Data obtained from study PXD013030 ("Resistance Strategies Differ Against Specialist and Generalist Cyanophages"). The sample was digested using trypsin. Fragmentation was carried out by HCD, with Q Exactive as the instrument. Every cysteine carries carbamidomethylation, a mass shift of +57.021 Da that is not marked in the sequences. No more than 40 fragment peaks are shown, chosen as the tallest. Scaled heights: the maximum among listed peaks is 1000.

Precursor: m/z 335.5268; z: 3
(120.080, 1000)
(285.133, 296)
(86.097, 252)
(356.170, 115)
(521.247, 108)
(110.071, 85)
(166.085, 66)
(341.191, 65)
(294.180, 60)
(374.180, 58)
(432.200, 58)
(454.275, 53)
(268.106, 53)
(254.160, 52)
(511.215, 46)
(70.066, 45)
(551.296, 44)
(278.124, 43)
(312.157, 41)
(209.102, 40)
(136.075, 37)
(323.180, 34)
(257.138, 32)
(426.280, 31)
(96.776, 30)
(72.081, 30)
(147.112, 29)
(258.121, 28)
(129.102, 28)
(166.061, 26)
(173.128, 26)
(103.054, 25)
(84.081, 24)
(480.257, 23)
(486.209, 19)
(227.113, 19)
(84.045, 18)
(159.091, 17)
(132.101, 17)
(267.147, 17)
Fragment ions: 70.066 is imm(P), 84.081 is imm(K-NH3), 86.097 is imm(L/I), 120.080 is imm(F), 129.102 is y1-H2O, 147.112 is y1, 159.091 is imm(W), 254.160 is b2, 258.121 is internal AW, 294.180 is y2, 323.180 is b3-H2O, 341.191 is b3, 426.280 is a4, 454.275 is b4, 480.257 is y3, 551.296 is y4
Sequence: RPSLAWFK
Probability correct: 90%
Modifications: none
Molecular formula: C49H73N13O10
Calculated mass: 1003.5603 Da
Bond coverage: 6 of 7
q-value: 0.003
Precursor neutral mass: 1003.559 Da
Peptide ends: one end was not made by the enzyme
Stretches of unproven order: R1-P2